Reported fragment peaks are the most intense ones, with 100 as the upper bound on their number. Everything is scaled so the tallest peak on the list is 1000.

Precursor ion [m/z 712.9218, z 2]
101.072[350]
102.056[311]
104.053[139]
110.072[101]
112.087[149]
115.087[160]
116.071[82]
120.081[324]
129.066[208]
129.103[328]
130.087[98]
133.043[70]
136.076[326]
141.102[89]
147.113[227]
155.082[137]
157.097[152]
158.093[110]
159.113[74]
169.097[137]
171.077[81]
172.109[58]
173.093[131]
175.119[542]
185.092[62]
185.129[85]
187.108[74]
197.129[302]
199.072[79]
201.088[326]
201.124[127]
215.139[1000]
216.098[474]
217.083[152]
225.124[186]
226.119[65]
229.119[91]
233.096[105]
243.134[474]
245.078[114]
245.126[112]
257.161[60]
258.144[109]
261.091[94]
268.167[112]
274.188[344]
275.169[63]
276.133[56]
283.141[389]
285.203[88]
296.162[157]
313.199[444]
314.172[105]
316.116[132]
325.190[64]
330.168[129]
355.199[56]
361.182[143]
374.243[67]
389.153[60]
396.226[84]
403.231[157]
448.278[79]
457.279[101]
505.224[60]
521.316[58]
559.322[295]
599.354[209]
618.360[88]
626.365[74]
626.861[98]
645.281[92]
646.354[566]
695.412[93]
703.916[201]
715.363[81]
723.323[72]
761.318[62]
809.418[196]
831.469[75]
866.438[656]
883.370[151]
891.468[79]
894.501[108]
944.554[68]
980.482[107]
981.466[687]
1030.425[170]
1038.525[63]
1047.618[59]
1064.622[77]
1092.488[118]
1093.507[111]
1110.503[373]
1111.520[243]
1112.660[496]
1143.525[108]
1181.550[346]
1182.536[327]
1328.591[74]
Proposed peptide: GVRPAINVGLSVSR, 99%
Modified residues: none
Formula: C61H109N21O18
Calculated mass: 1423.8259 Da
Error: +2.2 ppm
Explained intensity: 14%
Bond coverage: 7 of 13
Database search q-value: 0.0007
Order taken from the database: G1-V2, P4-A5, N7-V8, G9-S11, V12-S13
Assignments: 175.119 y1 +R; 618.360 y6; 831.469 y8 +NV; 944.554 y9 +I; 157.097 b2 +GV; 313.199 b3 +R; 1064.622 b11; 158.093 y1-NH3; 245.126 y2-NH3; 626.365 y12-NH3++; 129.103 a2; 285.203 a3; 703.916 parent-H2O++; 112.087 Imm-R-NH3; 626.861 y12-NH3++ 13C

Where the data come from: The runs appear to be proteomic (1 µg total) injections of what may be sand samples, possibly extracted with acetic acid. They fall into two groups (e1 and e2) with three runs each. Enzymatic digestion was performed using trypsin. Fragmentation | HCD.